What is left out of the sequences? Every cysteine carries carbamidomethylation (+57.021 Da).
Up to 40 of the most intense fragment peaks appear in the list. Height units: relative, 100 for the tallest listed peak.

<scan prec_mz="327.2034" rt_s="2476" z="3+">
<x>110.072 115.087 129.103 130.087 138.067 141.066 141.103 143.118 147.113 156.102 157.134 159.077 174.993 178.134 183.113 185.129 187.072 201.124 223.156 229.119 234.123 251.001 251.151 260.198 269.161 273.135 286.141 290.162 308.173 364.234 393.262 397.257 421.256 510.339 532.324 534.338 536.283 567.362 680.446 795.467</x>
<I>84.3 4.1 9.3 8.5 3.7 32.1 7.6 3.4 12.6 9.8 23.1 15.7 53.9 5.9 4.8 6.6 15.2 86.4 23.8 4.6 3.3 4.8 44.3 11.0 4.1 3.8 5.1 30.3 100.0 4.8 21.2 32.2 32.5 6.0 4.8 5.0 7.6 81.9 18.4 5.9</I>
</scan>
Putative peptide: LADIGLHLK 0.99
Mods: none; Chemical formula: C45H78N12O12; Calculated monoisotopic mass: 978.5862 Da; Mass error: +2.2 ppm; Backbone bonds with an ion: 7 of 8; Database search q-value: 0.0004
Peaks accounted for:
147.113,y1 +K
260.198,y2 +L
397.257,y3 +H
510.339,y4 +L
567.362,y5 +G
680.446,y6 +I
795.467,y7 +D
185.129,b2 +LA
129.103,y1-18
130.087,y1-17
157.134,a2
286.141,internal DIG
308.173,internal GLH
364.234,internal LHL
421.256,internal IGLH
110.072,imm(H)

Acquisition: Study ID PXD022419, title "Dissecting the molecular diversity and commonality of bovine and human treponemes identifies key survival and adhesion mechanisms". Conditions of this sample: material: cell pellet. Enzymatic digestion was performed using trypsin. Mass spectrometer: Q Exactive.